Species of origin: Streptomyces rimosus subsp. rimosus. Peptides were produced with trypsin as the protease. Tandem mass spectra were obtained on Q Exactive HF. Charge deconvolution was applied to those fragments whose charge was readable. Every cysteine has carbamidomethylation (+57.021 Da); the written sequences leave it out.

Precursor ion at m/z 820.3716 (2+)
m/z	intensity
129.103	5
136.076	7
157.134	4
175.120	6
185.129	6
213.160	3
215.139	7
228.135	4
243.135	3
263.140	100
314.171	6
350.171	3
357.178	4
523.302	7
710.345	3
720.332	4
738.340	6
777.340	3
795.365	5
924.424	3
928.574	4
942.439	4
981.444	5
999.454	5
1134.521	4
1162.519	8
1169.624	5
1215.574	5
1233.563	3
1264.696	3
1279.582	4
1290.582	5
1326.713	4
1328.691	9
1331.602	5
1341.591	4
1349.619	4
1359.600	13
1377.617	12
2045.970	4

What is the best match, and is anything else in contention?
ELATGEHGFGYAGSPF (confidence 0.99)

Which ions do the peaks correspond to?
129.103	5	none
136.076	7	imm Y
157.134	4	int(LA-CO)
175.120	6	none
185.129	6	int(LA)
213.160	3	none
215.139	7	a2
228.135	4	none
243.135	3	b2
263.140	100	y2
314.171	6	b3
350.171	3	y3
357.178	4	none
523.302	7	none
710.345	3	a7
720.332	4	b7-H2O
738.340	6	b7
777.340	3	none
795.365	5	b8
924.424	3	b9-H2O
928.574	4	none
942.439	4	b9
981.444	5	b10-H2O
999.454	5	b10
1134.521	4	a11
1162.519	8	b11
1169.624	5	none
1215.574	5	none
1233.563	3	b12
1264.696	3	none
1279.582	4	none
1290.582	5	b13
1326.713	4	none
1328.691	9	none
1331.602	5	none
1341.591	4	none
1349.619	4	a14
1359.600	13	b14-H2O
1377.617	12	b14
2045.970	4	none

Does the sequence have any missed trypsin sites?
The peptide contains none.

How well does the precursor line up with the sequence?
The calculated m/z is 820.3730, so the error is -1.7 ppm.

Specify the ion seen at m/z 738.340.
m/z: 738.340 | Ion: b7 | Description: the first 7 residues (ELATGEH), charge 1+